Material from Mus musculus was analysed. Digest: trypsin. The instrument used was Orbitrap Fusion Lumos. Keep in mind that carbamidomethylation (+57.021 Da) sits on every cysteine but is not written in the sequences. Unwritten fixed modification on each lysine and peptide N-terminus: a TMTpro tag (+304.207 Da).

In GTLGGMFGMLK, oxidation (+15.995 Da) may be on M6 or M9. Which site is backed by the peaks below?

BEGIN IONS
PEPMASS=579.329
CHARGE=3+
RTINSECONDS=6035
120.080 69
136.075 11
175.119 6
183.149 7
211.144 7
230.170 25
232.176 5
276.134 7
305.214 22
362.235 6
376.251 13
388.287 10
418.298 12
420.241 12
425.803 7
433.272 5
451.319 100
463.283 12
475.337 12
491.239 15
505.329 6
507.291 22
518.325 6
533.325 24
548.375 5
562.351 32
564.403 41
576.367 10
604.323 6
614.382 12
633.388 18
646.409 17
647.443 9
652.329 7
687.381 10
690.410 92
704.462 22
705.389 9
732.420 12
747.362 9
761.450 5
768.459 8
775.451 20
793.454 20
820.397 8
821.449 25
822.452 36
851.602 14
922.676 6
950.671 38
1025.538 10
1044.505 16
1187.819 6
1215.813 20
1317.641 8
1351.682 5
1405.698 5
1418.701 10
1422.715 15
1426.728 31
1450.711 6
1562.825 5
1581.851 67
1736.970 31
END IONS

Answer: M9 (GTLGGMFGM(ox)LK). Ion(s) y4+ at 768.459, b6+ at 821.449 and b8+ at 1025.538: match for M9, no match for M6.

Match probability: 0.99
Ions assigned:
120.080 → F immonium
305.214 → whole tag
362.235 → b1+
451.319 → y1+
463.283 → b2+
548.375 → a3+
564.403 → y2+
576.367 → b3+
633.388 → b4+
647.443 → y3-CH4SO+
690.410 → b5+
704.462 → y4-CH4SO+
768.459 → y4+
793.454 → a6+
821.449 → b6+
1025.538 → b8+